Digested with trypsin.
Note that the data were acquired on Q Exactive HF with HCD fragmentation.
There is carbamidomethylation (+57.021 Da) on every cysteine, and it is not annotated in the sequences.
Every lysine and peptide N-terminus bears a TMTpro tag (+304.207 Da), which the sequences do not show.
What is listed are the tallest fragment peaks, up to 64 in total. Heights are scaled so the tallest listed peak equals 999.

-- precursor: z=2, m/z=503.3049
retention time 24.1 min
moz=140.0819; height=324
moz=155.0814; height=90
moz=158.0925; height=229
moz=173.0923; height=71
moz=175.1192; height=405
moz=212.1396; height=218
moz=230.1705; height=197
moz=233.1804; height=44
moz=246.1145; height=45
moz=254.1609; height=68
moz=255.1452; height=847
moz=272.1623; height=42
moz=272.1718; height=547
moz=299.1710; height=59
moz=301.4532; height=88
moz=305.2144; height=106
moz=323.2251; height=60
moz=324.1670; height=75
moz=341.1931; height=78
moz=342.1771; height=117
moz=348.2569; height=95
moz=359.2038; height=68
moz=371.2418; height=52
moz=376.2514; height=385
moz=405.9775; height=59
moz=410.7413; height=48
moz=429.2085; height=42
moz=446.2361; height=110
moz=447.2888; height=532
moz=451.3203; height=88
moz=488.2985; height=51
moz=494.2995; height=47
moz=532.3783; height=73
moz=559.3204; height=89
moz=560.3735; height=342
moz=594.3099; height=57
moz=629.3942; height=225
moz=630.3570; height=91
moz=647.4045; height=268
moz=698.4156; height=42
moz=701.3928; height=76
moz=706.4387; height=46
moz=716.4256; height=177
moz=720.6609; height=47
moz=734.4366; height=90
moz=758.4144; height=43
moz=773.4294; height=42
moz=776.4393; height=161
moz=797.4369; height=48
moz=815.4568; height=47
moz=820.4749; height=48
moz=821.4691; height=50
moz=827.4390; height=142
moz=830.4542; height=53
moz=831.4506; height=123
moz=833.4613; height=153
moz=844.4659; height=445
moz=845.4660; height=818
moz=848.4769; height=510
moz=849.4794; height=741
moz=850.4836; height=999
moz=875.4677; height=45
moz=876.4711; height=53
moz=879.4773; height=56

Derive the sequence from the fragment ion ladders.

Precursor neutral mass is 1004.595 Da (m/z 503.3049, charge state 2+).

Beginning at water plus a proton (19.018), read the y ions from the C-terminus:
y1 175.1192: +156.1014 = R
y2 272.1718: +97.0526 = P
y3 359.2038: +87.0320 = S
y4 446.2361: +87.0323 = S
y5 559.3204: +113.0843 = L/I
y6 630.3570: +71.0366 = A
Mass difference, last y ion to MH+: 375.25 = A with the terminal +304.21

Here is the b series, read from the N-terminus and starting from a proton (1.007):
b1 376.2514: +375.2441 = A with the terminal +304.21
b2 447.2888: +71.0374 = A
b3 560.3735: +113.0847 = L/I
b4 647.4045: +87.0310 = S
b5 734.4366: +87.0321 = S
The last b ion falls 253.16 short of MH+ minus water, which corresponds to possibly P + R (order not shown)

AALSSPR, calculated mass 1004.594 Da, is the peptide that was matched. Telling L from I takes more than these masses.

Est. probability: 99%
What each peak is:
175.1192  y(1)
272.1718  y(2)
359.2038  y(3)
446.2361  y(4)
559.3204  y(5)
630.3570  y(6)
376.2514  b(1)
447.2888  b(2)
560.3735  b(3)
647.4045  b(4)
734.4366  b(5)
158.0925  y(1)-NH3
254.1609  y(2)-H2O
255.1452  y(2)-NH3
341.1931  y(3)-H2O
342.1771  y(3)-NH3
429.2085  y(4)-NH3
629.3942  b(4)-H2O
716.4256  b(5)-H2O
348.2569  a(1)
532.3783  a(3)
706.4387  a(5)
494.2995  parent-H2O 2+
272.1623  int. ALS
305.2144  cleaved tag